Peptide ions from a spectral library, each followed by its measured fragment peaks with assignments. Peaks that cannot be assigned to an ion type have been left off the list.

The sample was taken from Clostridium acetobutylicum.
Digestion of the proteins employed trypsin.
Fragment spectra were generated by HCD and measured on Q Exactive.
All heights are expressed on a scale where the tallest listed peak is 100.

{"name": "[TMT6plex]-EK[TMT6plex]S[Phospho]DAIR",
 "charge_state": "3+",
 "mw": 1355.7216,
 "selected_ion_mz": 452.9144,
 "mz": [112.09, 158.09, 175.12, 230.17, 288.20, 359.24, 393.25, 420.25, 446.91, 450.76, 474.27, 486.28, 499.75, 535.27, 542.82],
 "h": [2, 4, 20, 15, 2, 12, 3, 100, 2, 18, 2, 9, 4, 3, 4],
 "assignment": ["imm R-NH3", "y1-NH3+", "y1+", "tag ion", "y2+", "y3+", "b3-H3PO4++", "p-H3PO4+++", "p-H2O+++", "b4-H3PO4++", "y4+", "b5-H3PO4++", "b4++", "b5++", "b6-H3PO4++"]}
Probability correct: 98%

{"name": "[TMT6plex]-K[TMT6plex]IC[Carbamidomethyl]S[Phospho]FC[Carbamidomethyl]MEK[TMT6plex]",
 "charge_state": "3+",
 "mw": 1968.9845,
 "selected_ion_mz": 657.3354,
 "mz": [120.08, 230.17, 294.22, 350.76, 376.27, 430.77, 465.28, 505.32, 538.82, 618.83, 624.67, 636.35, 651.33, 796.38, 943.45, 1012.47],
 "h": [8, 46, 6, 4, 37, 9, 18, 7, 4, 5, 100, 6, 6, 5, 4, 4],
 "assignment": ["imm F", "tag ion", "b1++", "b2++", "y1+", "b3++", "b4-H3PO4++", "y2+", "b5-H3PO4++", "b6-H3PO4++", "p-H3PO4+++", "y3+", "p-H2O+++", "y4+", "y5+", "y6-H3PO4+"]}
Probability correct: 99%

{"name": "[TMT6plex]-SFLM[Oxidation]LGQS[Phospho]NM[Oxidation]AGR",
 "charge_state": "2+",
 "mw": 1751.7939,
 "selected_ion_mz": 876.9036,
 "mz": [175.12, 230.17, 232.14, 289.20, 303.17, 317.20, 436.27, 464.27, 500.25, 549.35, 564.25, 577.35, 660.39, 724.39, 818.35, 827.91, 830.49, 844.90],
 "h": [13, 50, 8, 8, 5, 13, 13, 11, 6, 4, 8, 18, 6, 10, 5, 100, 4, 39],
 "assignment": ["y1+", "tag ion", "y2+", "a1+", "y3+", "b1+", "a2+", "b2+", "y5-CH4SO+", "a3+", "y5+", "b3+", "b4-CH4SO+", "b4+", "y8-H3PO4+", "p-H3PO4++", "b6-CH4SO+", "p-CH4SO++"]}
Probability correct: 99%